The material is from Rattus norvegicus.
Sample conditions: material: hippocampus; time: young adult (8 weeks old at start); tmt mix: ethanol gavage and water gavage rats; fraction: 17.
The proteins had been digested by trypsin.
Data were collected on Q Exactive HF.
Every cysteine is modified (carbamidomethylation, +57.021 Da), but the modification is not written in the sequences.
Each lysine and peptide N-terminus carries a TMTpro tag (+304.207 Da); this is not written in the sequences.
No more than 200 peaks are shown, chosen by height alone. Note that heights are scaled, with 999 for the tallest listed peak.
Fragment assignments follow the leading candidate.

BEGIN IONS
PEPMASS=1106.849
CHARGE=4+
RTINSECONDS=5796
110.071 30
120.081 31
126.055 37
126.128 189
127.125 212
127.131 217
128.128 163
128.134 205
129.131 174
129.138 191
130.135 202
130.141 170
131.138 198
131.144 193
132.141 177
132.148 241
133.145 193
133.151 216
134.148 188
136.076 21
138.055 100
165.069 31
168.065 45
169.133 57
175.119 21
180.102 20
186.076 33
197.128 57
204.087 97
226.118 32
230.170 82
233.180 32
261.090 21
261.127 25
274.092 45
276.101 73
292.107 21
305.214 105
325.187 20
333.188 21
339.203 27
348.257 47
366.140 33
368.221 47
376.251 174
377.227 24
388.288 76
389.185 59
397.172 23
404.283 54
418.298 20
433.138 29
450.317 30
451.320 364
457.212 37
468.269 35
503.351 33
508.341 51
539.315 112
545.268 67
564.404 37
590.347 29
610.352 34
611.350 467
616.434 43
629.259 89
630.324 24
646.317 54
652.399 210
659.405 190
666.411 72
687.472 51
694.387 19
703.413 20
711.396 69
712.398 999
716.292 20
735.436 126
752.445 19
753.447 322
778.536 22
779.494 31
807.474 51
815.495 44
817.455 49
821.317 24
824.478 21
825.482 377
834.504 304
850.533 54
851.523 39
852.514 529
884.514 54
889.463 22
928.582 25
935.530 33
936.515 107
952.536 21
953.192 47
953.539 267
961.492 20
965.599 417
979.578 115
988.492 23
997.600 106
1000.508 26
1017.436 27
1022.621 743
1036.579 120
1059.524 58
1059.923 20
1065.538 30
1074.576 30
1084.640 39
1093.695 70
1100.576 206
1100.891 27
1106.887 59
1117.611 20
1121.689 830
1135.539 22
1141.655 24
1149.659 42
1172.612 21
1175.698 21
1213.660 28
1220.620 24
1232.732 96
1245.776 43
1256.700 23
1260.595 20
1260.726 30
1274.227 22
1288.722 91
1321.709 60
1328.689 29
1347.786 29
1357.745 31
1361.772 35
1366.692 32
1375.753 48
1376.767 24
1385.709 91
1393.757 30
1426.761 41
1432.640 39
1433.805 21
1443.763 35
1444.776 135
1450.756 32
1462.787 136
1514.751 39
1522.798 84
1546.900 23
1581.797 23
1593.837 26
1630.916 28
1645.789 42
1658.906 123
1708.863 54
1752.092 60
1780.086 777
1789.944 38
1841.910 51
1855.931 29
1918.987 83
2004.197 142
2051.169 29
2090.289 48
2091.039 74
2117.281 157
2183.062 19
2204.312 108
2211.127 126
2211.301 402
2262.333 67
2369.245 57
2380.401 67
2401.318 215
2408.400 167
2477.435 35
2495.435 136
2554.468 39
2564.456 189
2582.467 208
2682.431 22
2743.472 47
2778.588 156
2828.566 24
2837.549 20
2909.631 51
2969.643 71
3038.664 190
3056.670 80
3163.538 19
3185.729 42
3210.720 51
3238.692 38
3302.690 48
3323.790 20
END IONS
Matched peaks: 451.320 (y1), 611.350 (y2), 712.398 (y3), 825.482 (y4), 953.539 (y5), 1100.576 (y6), 1213.660 (y7), 1328.689 (y8), 1385.709 (y9), 1514.751 (y10), 1645.789 (y11), 1841.910 (y13), 376.251 (b1), 539.315 (b2), 652.399 (b3), 753.447 (b4), 852.514 (b5), 965.599 (b6), 1022.621 (b7), 1121.689 (b8), 1347.786 (b10), 1780.086 (b11), 2262.333 (b16), 694.387 (y3-H2O), 807.474 (y4-H2O), 935.530 (y5-H2O), 936.515 (y5-NH3), 468.269 (y5-H2O 2+), 1036.579 (y6-CH4SO), 1149.659 (y7-CH4SO), 1321.709 (y9-CH4SO), 1450.756 (y10-CH4SO), 1581.797 (y11-CH4SO), 735.436 (b4-H2O), 834.504 (b5-H2O), 348.257 (a1), 1093.695 (a8), 1752.092 (a11), 169.133 (internal-VP-CO), 197.128 (internal-VP), 226.118 (internal-PQ), 261.090 (internal-ME), 261.127 (internal-LM(+15.99)), 276.101 (internal-M(+15.99)Q), 339.203 (internal-PQI), 389.185 (internal-LM(+15.99)Q), 433.138 (internal-MEGD), 457.212 (internal-PVME), 629.259 (internal-PVMEGD), 630.324 (internal-PQISGF), 659.405 (internal-PEK), 884.514 (internal-PEKPQ), 997.600 (internal-PEKPQI), 120.081 (Imm-F), 136.076 (Imm-Y), 305.214 (intact tag), 126.128 (tag reporter), 127.125 (tag reporter), 127.131 (tag reporter), 128.128 (tag reporter), 128.134 (tag reporter), 129.131 (tag reporter), 129.138 (tag reporter), 130.135 (tag reporter), 130.141 (tag reporter), 131.138 (tag reporter), 131.144 (tag reporter), 132.141 (tag reporter), 132.148 (tag reporter), 133.145 (tag reporter), 133.151 (tag reporter), 134.148 (tag reporter)
Possible identities:
  AYLTVLGVPEKPQISGFSSPVMEGDLM(+15.99)QLTCK, 99%
PTMs: oxidation on M27 | Chemical formula: C179[13C]21H326N40[15N]6O58S3 | Theoretical neutral mass: 4423.3663 Da | Explained intensity: 64% | Cleavages seen: 23 of 31 | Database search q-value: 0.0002 | From protein: Cell adhesion molecule 2 (Cadm2, Q1WIM2) | Protein positions: 116-147 | Order not shown by the fragments: P9-E10, P12-G16, F17-S19, P20-V21